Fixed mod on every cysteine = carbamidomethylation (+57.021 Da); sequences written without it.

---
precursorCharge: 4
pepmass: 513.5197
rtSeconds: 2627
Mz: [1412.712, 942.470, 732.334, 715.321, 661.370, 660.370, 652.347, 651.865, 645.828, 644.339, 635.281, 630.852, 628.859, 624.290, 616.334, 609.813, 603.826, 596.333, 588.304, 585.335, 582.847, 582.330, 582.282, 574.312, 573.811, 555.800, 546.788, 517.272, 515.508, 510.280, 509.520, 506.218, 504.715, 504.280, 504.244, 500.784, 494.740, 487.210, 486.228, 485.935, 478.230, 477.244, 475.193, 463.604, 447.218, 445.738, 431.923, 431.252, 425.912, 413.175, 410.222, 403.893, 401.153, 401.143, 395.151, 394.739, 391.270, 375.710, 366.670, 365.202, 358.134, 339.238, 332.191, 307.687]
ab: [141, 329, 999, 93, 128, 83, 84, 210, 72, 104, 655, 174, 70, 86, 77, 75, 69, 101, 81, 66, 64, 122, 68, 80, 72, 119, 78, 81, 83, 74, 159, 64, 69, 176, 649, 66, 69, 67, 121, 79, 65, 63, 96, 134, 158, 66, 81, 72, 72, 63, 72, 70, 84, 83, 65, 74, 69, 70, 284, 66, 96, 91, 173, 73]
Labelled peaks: 307.69 is b5-H2O++, 332.19 is y3, 339.24 is int. KPL, 358.13 is int. GDGQ, 365.20 is b6-H2O++, 366.67 is y7++, 447.22 is y4, 478.23 is int. KDAY, 486.23 is y5-H2O, 487.21 is y5-NH3, 504.24 is y5, 504.28 is b4, 546.79 is b9-NH3++, 603.83 is b10++, 635.28 is y6, 660.37 is b11++, 732.33 is y7, 942.47 is y9
Peptide matches:
- KLFDKDAYKPLPMGDGQK 90%
Mods: none
Precursor error: -2.9 ppm
Order not fixed by the main ion series: K1-D4, K5-K9, G16-K18

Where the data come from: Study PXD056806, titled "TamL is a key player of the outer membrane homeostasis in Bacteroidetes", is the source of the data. Origin (species): Flavobacterium johnsoniae. Enzyme used for proteolysis: trypsin. The data come from timsTOF Pro.